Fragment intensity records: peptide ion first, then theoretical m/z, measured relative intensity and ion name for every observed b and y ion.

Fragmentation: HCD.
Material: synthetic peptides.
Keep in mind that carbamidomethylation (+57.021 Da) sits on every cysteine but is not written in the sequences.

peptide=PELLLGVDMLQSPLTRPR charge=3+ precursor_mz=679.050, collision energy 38
[
moz:175.119 | I:35.7 | annotation:y1
moz:227.103 | I:100.0 | annotation:b2
moz:272.172 | I:15.8 | annotation:y2
moz:340.187 | I:62.4 | annotation:b3
moz:453.271 | I:13.5 | annotation:b4
moz:477.778 | I:7.6 | annotation:y8++
moz:599.840 | I:50.9 | annotation:y10++
moz:657.353 | I:12.5 | annotation:y11++
moz:722.445 | I:12.3 | annotation:b7
moz:735.398 | I:66.3 | annotation:y13++
moz:739.457 | I:17.4 | annotation:y6
moz:791.940 | I:49.5 | annotation:y14++
moz:826.489 | I:7.9 | annotation:y7
moz:837.472 | I:8.2 | annotation:b8
moz:848.482 | I:52.1 | annotation:y15++
moz:905.024 | I:32.4 | annotation:y16++
moz:954.548 | I:9.9 | annotation:y8
moz:969.546 | I:24.7 | annotation:y17++
]

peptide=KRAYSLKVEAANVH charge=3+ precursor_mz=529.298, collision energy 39
[
moz:156.077 | I:100.0 | annotation:y1
moz:255.145 | I:14.2 | annotation:y2
moz:285.203 | I:3.8 | annotation:b2
moz:303.672 | I:0.9 | annotation:b5++
moz:356.240 | I:0.9 | annotation:b3
moz:360.214 | I:1.3 | annotation:b6++
moz:369.188 | I:7.0 | annotation:y3
moz:370.190 | I:1.0 | annotation:y7++
moz:424.261 | I:9.0 | annotation:b7++
moz:440.225 | I:10.4 | annotation:y4
moz:473.795 | I:11.2 | annotation:b8++
moz:511.262 | I:11.6 | annotation:y5
moz:519.304 | I:4.3 | annotation:b4
moz:538.317 | I:3.8 | annotation:b9++
moz:573.835 | I:2.9 | annotation:b10++
moz:606.336 | I:10.5 | annotation:b5
moz:609.354 | I:2.8 | annotation:b11++
moz:640.305 | I:11.6 | annotation:y6
moz:666.375 | I:3.1 | annotation:b12++
moz:719.420 | I:26.9 | annotation:b6
moz:739.373 | I:7.6 | annotation:y7
moz:847.515 | I:15.8 | annotation:b7
moz:867.468 | I:1.4 | annotation:y8
moz:946.583 | I:1.5 | annotation:b8
]

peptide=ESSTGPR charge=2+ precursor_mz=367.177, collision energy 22
[
moz:175.119 | I:13.9 | annotation:y1
moz:215.624 | I:4.7 | annotation:y4++
moz:259.140 | I:4.7 | annotation:y5++
moz:272.172 | I:18.4 | annotation:y2
moz:329.193 | I:100.0 | annotation:y3
moz:430.241 | I:33.4 | annotation:y4
moz:517.273 | I:41.5 | annotation:y5
moz:604.305 | I:7.7 | annotation:y6
]

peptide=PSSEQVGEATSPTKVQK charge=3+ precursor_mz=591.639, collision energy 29
[
moz:147.113 | I:23.8 | annotation:y1
moz:185.092 | I:32.4 | annotation:b2
moz:272.124 | I:5.5 | annotation:b3
moz:275.171 | I:8.2 | annotation:y2
moz:350.721 | I:46.0 | annotation:y6++
moz:374.240 | I:6.9 | annotation:y3
moz:394.237 | I:32.8 | annotation:y7++
moz:401.167 | I:12.8 | annotation:b4
moz:444.761 | I:19.7 | annotation:y8++
moz:480.280 | I:21.4 | annotation:y9++
moz:502.335 | I:3.1 | annotation:y4
moz:529.225 | I:40.2 | annotation:b5
moz:544.801 | I:5.0 | annotation:y10++
moz:573.312 | I:26.1 | annotation:y11++
moz:603.382 | I:7.5 | annotation:y5
moz:622.846 | I:19.2 | annotation:y12++
moz:628.294 | I:41.6 | annotation:b6
moz:685.315 | I:14.8 | annotation:b7
moz:686.875 | I:11.5 | annotation:y13++
moz:700.435 | I:100.0 | annotation:y6
moz:749.873 | I:7.8 | annotation:b15++
moz:751.396 | I:11.0 | annotation:y14++
moz:787.467 | I:51.5 | annotation:y7
moz:794.912 | I:69.0 | annotation:y15++
moz:813.902 | I:9.7 | annotation:b16++
moz:814.358 | I:44.7 | annotation:b8
moz:838.429 | I:81.7 | annotation:y16++
moz:885.395 | I:19.0 | annotation:b9
moz:888.515 | I:35.0 | annotation:y8
moz:959.552 | I:17.5 | annotation:y9
moz:986.443 | I:6.9 | annotation:b10
moz:1088.595 | I:4.8 | annotation:y10
moz:1145.616 | I:15.4 | annotation:y11
]

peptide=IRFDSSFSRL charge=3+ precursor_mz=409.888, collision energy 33
[
moz:132.102 | I:8.8 | annotation:y1
moz:261.655 | I:3.5 | annotation:y4++
moz:266.648 | I:4.5 | annotation:b4++
moz:270.192 | I:12.8 | annotation:b2
moz:288.203 | I:5.4 | annotation:y2
moz:310.164 | I:0.8 | annotation:b5++
moz:375.235 | I:100.0 | annotation:y3
moz:417.261 | I:5.2 | annotation:b3
moz:522.303 | I:79.4 | annotation:y4
moz:532.288 | I:64.2 | annotation:b4
moz:548.780 | I:1.9 | annotation:b9++
moz:557.786 | I:4.6 | annotation:y9++
moz:609.336 | I:21.6 | annotation:y5
moz:619.320 | I:25.5 | annotation:b5
moz:696.367 | I:4.7 | annotation:y6
moz:706.352 | I:13.0 | annotation:b6
moz:811.394 | I:1.0 | annotation:y7
]

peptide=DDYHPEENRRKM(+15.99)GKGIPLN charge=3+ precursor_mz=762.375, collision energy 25
[
moz:133.061 | I:19.1 | annotation:y1
moz:246.145 | I:5.7 | annotation:y2
moz:343.198 | I:92.1 | annotation:y3
moz:531.183 | I:23.3 | annotation:b4
moz:700.401 | I:7.3 | annotation:y12++
moz:764.922 | I:5.5 | annotation:y13++
moz:877.970 | I:36.1 | annotation:y15++
moz:886.321 | I:4.6 | annotation:b7
moz:886.910 | I:3.3 | annotation:b14++
moz:915.421 | I:4.1 | annotation:b15++
moz:946.500 | I:4.4 | annotation:y16++
moz:971.963 | I:100.0 | annotation:b16++
moz:1077.031 | I:15.3 | annotation:b18++
]

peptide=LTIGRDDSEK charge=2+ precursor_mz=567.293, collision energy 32
[
moz:147.113 | I:96.1 | annotation:y1
moz:215.139 | I:55.0 | annotation:b2
moz:276.155 | I:17.2 | annotation:y2
moz:363.187 | I:61.0 | annotation:y3
moz:386.203 | I:5.4 | annotation:b7++
moz:403.686 | I:4.4 | annotation:y7++
moz:429.719 | I:1.1 | annotation:b8++
moz:460.228 | I:61.2 | annotation:y8++
moz:478.214 | I:22.1 | annotation:y4
moz:494.241 | I:1.2 | annotation:b9++
moz:510.751 | I:96.9 | annotation:y9++
moz:541.346 | I:5.8 | annotation:b5
moz:593.241 | I:4.9 | annotation:y5
moz:656.373 | I:30.6 | annotation:b6
moz:749.342 | I:3.4 | annotation:y6
moz:771.400 | I:88.5 | annotation:b7
moz:806.364 | I:67.1 | annotation:y7
moz:858.432 | I:30.3 | annotation:b8
moz:919.448 | I:100.0 | annotation:y8
moz:987.474 | I:96.2 | annotation:b9
moz:1020.496 | I:52.3 | annotation:y9
]

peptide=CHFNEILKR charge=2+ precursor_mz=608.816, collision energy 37
[
moz:175.119 | I:56.6 | annotation:y1
moz:298.097 | I:82.1 | annotation:b2
moz:303.214 | I:6.0 | annotation:y2
moz:416.298 | I:7.3 | annotation:y3
moz:445.165 | I:15.9 | annotation:b3
moz:528.801 | I:21.3 | annotation:y8++
moz:529.382 | I:14.1 | annotation:y4
moz:658.425 | I:9.9 | annotation:y5
moz:772.468 | I:49.9 | annotation:y6
moz:919.536 | I:100.0 | annotation:y7
]

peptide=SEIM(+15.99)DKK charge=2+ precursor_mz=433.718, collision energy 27
[
moz:147.113 | I:30.7 | annotation:y1
moz:217.082 | I:87.3 | annotation:b2
moz:275.208 | I:57.7 | annotation:y2
moz:325.681 | I:25.4 | annotation:y5++
moz:330.166 | I:12.1 | annotation:b3
moz:390.202 | I:11.0 | annotation:y6++
moz:537.270 | I:32.0 | annotation:y4
moz:592.228 | I:17.5 | annotation:b5
moz:650.354 | I:100.0 | annotation:y5
moz:779.397 | I:6.6 | annotation:y6
]

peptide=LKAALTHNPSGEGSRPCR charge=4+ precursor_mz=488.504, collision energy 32
[
moz:175.119 | I:3.2 | annotation:y1
moz:242.186 | I:7.8 | annotation:b2
moz:313.223 | I:2.2 | annotation:b3
moz:366.682 | I:7.8 | annotation:y6++
moz:368.173 | I:6.8 | annotation:y10+++
moz:368.229 | I:2.8 | annotation:b7++
moz:384.261 | I:1.7 | annotation:b4
moz:406.188 | I:1.5 | annotation:y11+++
moz:407.219 | I:0.7 | annotation:b12+++
moz:425.251 | I:6.1 | annotation:b8++
moz:432.202 | I:4.1 | annotation:y3
moz:451.874 | I:13.4 | annotation:y12+++
moz:455.237 | I:0.9 | annotation:b14+++
moz:459.714 | I:5.2 | annotation:y8++
moz:485.557 | I:14.5 | annotation:y13+++
moz:497.345 | I:0.7 | annotation:b5
moz:503.230 | I:9.1 | annotation:y9++
moz:523.251 | I:10.7 | annotation:y14+++
moz:546.930 | I:17.3 | annotation:y15+++
moz:551.757 | I:100.0 | annotation:y10++
moz:570.609 | I:77.9 | annotation:y16+++
moz:592.965 | I:0.9 | annotation:b17+++
moz:598.392 | I:1.6 | annotation:b6
moz:608.778 | I:44.0 | annotation:y11++
moz:613.308 | I:19.3 | annotation:y17+++
moz:638.836 | I:0.7 | annotation:b13++
moz:675.336 | I:0.8 | annotation:y5
moz:677.307 | I:24.1 | annotation:y12++
moz:727.831 | I:19.8 | annotation:y13++
moz:732.357 | I:0.7 | annotation:y6
moz:735.451 | I:1.5 | annotation:b7
moz:784.373 | I:6.4 | annotation:y14++
moz:819.892 | I:3.1 | annotation:y15++
moz:855.410 | I:2.5 | annotation:y16++
moz:1102.506 | I:0.7 | annotation:y10
]